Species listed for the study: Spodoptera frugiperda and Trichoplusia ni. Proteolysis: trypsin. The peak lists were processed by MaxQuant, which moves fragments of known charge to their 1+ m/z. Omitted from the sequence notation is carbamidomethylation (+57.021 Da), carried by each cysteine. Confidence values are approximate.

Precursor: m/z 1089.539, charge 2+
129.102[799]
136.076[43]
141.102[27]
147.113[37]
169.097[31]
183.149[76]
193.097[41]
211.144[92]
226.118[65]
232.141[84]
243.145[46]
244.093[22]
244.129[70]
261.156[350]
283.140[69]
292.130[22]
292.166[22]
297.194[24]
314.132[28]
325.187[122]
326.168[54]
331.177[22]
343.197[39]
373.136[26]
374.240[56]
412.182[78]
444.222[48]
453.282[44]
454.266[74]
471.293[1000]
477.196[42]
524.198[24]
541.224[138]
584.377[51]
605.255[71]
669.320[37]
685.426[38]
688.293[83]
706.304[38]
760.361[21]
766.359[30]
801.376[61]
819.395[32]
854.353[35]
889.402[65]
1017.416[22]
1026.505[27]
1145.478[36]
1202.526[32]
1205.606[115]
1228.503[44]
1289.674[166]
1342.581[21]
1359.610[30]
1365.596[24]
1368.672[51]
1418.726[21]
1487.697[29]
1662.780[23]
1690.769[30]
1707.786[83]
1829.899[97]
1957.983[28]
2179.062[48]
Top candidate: GYKPANEEPSEYQTIPLNK
P(correct): 99%
Mods: none; Calculated monoisotopic mass: 2177.0641 Da; Bond coverage: 12 of 18; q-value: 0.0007; Observed mass: 2177.063 Da; Order not fixed by the main ion series: G1-Y2, P4-E7, P9-E11
Ion assignments:
129.102[799] "y1-H2O+"
136.076[43] "imm(Y)"
141.102[27] "internal PA-CO"
147.113[37] "y1+"
169.097[31] "internal PA"
183.149[76] "internal IP-CO"
193.097[41] "a2+"
211.144[92] "internal IP"
226.118[65] "?"
232.141[84] "?"
243.145[46] "y2-H2O+"
244.093[22] "internal NE"
244.129[70] "y2-NH3+"
261.156[350] "y2+"
283.140[69] "internal PAN"
292.130[22] "internal YQ"
292.166[22] "internal YK"
297.194[24] "internal KPA"
314.132[28] "internal EPS"
325.187[122] "internal PLN"
326.168[54] "?"
331.177[22] "b3-H2O+"
343.197[39] "internal QTI"
373.136[26] "internal NEE"
374.240[56] "y3+"
412.182[78] "internal PANE"
444.222[48] "?"
453.282[44] "y4-H2O+"
454.266[74] "y4-NH3+"
471.293[1000] "y4+"
477.196[42] "internal PSEY"
524.198[24] "?"
541.224[138] "internal PANEE"
584.377[51] "y5+"
605.255[71] "internal PSEYQ"
669.320[37] "?"
685.426[38] "y6+"
688.293[83] "?"
706.304[38] "internal PSEYQT"
760.361[21] "b7+"
766.359[30] "?"
801.376[61] "?"
819.395[32] "?"
854.353[35] "?"
889.402[65] "b8+"
1017.416[22] "?"
1026.505[27] "?"
1145.478[36] "?"
1202.526[32] "b11+"
1205.606[115] "?"
1228.503[44] "?"
1289.674[166] "y11+"
1342.581[21] "?"
1359.610[30] "?"
1365.596[24] "b12+"
1368.672[51] "?"
1418.726[21] "y12+"
1487.697[29] "?"
1662.780[23] "?"
1690.769[30] "b15-NH3+"
1707.786[83] "b15+"
1829.899[97] "y16+"
1957.983[28] "y17+"
2179.062[48] "?"